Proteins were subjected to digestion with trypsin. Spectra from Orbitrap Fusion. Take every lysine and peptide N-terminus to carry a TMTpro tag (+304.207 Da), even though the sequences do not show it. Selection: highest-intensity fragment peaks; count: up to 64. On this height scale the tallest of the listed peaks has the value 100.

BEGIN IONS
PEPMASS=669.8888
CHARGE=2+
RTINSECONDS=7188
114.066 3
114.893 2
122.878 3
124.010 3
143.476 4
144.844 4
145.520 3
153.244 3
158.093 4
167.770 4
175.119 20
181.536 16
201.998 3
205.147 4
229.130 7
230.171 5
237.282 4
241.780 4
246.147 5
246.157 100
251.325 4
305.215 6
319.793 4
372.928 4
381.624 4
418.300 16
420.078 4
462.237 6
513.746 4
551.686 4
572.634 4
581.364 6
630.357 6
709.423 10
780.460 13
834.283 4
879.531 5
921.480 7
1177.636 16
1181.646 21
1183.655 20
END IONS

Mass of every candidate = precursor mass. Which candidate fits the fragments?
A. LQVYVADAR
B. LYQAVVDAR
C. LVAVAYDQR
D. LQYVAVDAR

B, LYQAVVDAR. Matches among the b and y ions: 4 for A, 9 for B, 3 for C and 7 for D.

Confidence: 99%
Matched peaks:
246.157  y2
175.119  y1
418.300  b1
780.460  b4
709.423  b3
921.480  y8
229.130  y2-NH3
581.364  b2
305.215  cleaved tag
462.237  YQAV internal
630.357  y6
879.531  b5
158.093  y1-NH3